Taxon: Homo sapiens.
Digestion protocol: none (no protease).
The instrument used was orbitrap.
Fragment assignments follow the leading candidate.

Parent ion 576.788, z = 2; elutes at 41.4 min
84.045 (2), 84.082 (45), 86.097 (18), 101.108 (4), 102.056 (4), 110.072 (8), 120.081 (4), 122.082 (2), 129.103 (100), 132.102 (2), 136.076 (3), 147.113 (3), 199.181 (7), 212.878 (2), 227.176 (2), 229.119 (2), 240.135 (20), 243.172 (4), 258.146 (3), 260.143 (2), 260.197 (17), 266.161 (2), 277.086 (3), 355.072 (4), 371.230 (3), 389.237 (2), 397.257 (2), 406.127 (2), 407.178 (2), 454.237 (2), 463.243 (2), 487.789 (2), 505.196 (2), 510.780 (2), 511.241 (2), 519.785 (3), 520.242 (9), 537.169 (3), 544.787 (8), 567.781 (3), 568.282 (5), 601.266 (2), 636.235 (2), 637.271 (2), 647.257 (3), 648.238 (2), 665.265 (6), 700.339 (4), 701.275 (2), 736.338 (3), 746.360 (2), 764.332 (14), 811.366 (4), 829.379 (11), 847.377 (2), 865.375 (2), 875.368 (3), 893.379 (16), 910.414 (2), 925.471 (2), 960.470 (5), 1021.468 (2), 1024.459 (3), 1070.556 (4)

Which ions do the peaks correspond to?
132.10  y1
260.20  y2
389.24  y3
1024.46  y8
260.14  b2
407.18  b3
665.27  b5
764.33  b6
893.38  b7
1021.47  b8
511.24  b8(2+)
243.17  y2-NH3
371.23  y3-H2O
960.47  y8-CH4SO
601.27  b5-CH4SO
647.26  b5-H2O
648.24  b5-NH3
700.34  b6-CH4SO
829.38  b7-CH4SO
875.37  b7-H2O
101.11  a1
637.27  a5
736.34  a6
865.38  a7
544.79  prec-CH4SO(2+)
567.78  prec-H2O(2+)
568.28  prec-NH3(2+)
406.13  internal M(+15.99)EE
505.20  internal M(+15.99)EEV
537.17  internal MM(+15.99)EE
84.05  imm. E-H2O
84.08  imm. K-NH3
86.10  imm. L/I
102.06  imm. E

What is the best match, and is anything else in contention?
KMM(+15.99)EEVEKL
Estimated confidence: 0.98
Runners-up: -

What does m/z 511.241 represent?
m/z 511.241 = b8(2+); the first 8 residues (KMMEEVEK), charge 2+.

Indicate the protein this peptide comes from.
DnaJ homolog subfamily C member 2 (DNAJC2, Q99543), residues 375 to 383.

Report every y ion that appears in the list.
y1, y2, y3 and y8.